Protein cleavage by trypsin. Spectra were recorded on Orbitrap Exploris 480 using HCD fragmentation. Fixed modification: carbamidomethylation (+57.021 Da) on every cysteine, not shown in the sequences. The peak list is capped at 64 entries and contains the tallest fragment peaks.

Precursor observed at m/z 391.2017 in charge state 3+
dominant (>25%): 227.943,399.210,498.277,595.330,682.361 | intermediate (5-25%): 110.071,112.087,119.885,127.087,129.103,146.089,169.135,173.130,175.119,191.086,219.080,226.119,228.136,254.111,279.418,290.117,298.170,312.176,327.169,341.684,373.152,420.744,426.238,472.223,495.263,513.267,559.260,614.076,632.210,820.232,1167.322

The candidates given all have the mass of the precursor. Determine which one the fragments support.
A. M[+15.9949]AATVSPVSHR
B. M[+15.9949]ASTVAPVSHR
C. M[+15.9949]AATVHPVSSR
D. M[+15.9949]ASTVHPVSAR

It's A: M[+15.9949]AATVSPVSHR.

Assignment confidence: 0.99
Identified fragments: 175.119 = y1, 312.176 = y2, 399.210 = y3, 498.277 = y4, 595.330 = y5, 298.170 = y5^2, 682.361 = y6, 341.684 = y6^2, 219.080 = b2, 290.117 = b3, 226.119 = b3-CH4SO, 373.152 = b4-H2O, 426.238 = b5-CH4SO, 472.223 = b5-H2O, 513.267 = b6-CH4SO, 559.260 = b6-H2O, 191.086 = a2, 110.071 = imm H, 112.087 = imm R-NH3